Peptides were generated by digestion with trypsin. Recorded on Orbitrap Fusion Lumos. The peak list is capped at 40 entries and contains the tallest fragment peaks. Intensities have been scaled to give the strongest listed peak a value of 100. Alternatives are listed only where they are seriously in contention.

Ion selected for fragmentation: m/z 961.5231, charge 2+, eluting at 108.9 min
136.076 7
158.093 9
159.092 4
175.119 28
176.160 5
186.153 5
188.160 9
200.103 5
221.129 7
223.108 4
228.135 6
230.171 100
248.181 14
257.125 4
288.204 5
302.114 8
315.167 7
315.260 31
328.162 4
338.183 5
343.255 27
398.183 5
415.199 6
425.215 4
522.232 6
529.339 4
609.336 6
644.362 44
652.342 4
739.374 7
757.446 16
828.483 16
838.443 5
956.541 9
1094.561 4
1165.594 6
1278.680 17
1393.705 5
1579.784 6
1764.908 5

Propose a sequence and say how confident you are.
[TMT6plex]-IWDLAQQVSLNSYR (confidence 0.99)

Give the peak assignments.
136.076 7 immonium Y
158.093 9 y1-17
159.092 4 immonium W
175.119 28 y1
176.160 5 ?
186.153 5 ?
188.160 9 ?
200.103 5 internal-AQ
221.129 7 ?
223.108 4 ?
228.135 6 internal-QV
230.171 100 intact tag
248.181 14 ?
257.125 4 internal-QQ
288.204 5 ?
302.114 8 internal-WD
315.167 7 internal-QVS
315.260 31 a1
328.162 4 internal-AQQ
338.183 5 y2
343.255 27 b1
398.183 5 ?
415.199 6 internal-WDL
425.215 4 y3
522.232 6 y4-17
529.339 4 b2
609.336 6 ?
644.362 44 b3
652.342 4 y5
739.374 7 y6
757.446 16 b4
828.483 16 b5
838.443 5 y7
956.541 9 b6
1094.561 4 y9
1165.594 6 y10
1278.680 17 y11
1393.705 5 y12
1579.784 6 y13
1764.908 5 ?

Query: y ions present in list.
y1, y2, y3, y5, y6, y7, y9, y10, y11, y12 and y13.